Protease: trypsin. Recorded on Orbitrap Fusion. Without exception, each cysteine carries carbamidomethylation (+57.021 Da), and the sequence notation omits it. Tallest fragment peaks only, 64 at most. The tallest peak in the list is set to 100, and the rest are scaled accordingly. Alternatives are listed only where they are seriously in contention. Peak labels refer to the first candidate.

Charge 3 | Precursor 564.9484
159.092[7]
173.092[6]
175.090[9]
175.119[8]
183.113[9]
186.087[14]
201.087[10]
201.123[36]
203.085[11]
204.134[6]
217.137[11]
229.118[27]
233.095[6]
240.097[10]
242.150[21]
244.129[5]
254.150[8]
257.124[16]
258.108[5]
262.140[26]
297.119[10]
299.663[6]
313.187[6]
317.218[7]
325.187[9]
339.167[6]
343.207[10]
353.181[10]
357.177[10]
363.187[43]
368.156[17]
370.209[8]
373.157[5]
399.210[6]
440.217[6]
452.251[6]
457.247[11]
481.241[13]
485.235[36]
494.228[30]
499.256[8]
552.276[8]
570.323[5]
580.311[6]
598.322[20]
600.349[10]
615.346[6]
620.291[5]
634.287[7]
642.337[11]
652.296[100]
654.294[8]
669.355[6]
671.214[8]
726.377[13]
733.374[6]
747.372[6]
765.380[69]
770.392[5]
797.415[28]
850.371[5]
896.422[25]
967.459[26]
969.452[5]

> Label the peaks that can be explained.
262.140: y2, 363.187: y3, 494.228: y4, 652.296: y6, 765.380: y7, 896.422: y8, 967.459: y9, 229.118: b2, 357.177: b3, 485.235: b5, 598.322: b6, 726.377: b7, 797.415: b8, 244.129: y2-H2O, 173.092: y3-H2O++, 634.287: y6-H2O, 747.372: y7-H2O, 339.167: b3-H2O, 580.311: b6-H2O, 201.123: a2, 570.323: a6, 175.090: internal AM-CO, 186.087: internal QG, 203.085: internal AM, 233.095: internal MT, 240.097: internal EQ-H2O, 242.150: internal LQ, 257.124: internal QGA, 258.108: internal EQ, 313.187: internal ALQ, 370.209: internal QGAL

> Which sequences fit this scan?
{"VEQGALQAMLSAMTDK": "99%"}

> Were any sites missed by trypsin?
Count: 0.

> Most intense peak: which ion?
The annotation at m/z 652.296 is y6, which stands for the last 6 residues (SAMTDK), charge 1+.